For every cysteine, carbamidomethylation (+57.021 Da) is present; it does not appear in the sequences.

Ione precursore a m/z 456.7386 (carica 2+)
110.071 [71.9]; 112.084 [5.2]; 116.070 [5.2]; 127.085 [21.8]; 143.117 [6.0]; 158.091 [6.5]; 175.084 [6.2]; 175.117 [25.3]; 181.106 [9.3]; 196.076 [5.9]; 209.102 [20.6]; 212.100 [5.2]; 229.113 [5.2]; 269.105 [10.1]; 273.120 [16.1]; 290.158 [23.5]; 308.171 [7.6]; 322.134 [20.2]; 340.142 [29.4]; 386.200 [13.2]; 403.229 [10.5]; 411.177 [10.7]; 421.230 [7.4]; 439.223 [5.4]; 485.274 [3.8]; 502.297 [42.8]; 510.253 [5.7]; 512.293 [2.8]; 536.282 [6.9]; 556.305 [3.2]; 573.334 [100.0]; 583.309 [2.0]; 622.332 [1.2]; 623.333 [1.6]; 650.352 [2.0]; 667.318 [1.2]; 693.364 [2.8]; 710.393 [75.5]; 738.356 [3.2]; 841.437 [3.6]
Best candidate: AMHAVLDR
Probability correct: 0.50
Not ruled out: AMHAVIDR, probability 0.50
Fragment matches (first sequence): 110.071 [Imm-H], 158.091 [y1-NH3], 175.117 [y1], 181.106 [HA-CO internal], 209.102 [HA internal], 269.105 [MH internal], 273.120 [y2-NH3], 308.171 [HAV internal], 322.134 [b3-H2O], 340.142 [b3], 386.200 [y3-NH3], 403.229 [y3], 411.177 [b4], 485.274 [y4-NH3], 502.297 [y4], 510.253 [b5], 556.305 [y5-NH3], 573.334 [y5], 623.333 [b6], 693.364 [y6-NH3], 710.393 [y6], 738.356 [b7], 841.437 [y7]

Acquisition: Experimental condition: organism: Physcomitrella patens. Digestion protease: trypsin. Recorded on TripleTOF 5600.